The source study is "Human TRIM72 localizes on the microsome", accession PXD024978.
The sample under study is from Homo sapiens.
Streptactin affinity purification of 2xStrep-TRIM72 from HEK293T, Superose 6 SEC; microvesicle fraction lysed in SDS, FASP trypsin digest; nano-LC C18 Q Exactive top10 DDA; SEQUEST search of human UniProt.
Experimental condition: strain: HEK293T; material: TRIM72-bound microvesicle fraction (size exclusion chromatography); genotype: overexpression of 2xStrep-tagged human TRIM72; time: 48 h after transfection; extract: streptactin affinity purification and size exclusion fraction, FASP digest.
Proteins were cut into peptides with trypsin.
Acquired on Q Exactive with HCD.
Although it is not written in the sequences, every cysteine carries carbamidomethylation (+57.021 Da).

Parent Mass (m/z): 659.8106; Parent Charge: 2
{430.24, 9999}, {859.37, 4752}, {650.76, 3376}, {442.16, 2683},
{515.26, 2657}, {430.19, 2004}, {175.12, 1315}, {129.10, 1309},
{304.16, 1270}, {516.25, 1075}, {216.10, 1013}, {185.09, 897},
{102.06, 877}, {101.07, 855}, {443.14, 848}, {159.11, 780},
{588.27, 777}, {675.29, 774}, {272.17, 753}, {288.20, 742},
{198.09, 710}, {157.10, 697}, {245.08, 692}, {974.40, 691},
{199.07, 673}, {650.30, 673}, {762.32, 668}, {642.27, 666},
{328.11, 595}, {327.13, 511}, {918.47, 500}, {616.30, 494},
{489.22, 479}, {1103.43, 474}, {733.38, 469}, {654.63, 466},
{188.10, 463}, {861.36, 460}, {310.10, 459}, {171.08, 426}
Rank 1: SPSEGQTATTSPR
Confidence: 0.90
Could also be: none in contention
Modified residues: none | Theoretical neutral mass: 1317.6161 Da | Precursor mass error: -7.1 ppm | Share of listed intensity explained: 23% | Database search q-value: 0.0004 | Protein match: Adenomatous polyposis coli protein (APC, P25054) | Residues: 2260-2272 | Organism: Homo sapiens | Order not fixed by the main ion series: S3-E4, G5-Q6, T7-T9, T10-S11
Peaks accounted for: immonium Q at 101.07, immonium E at 102.06, a2 at 157.10, y1 at 175.12, b2 at 185.09, y2 at 272.17, y12^2+ at 616.30, y7 at 733.38, b9 at 859.37, y9 at 918.47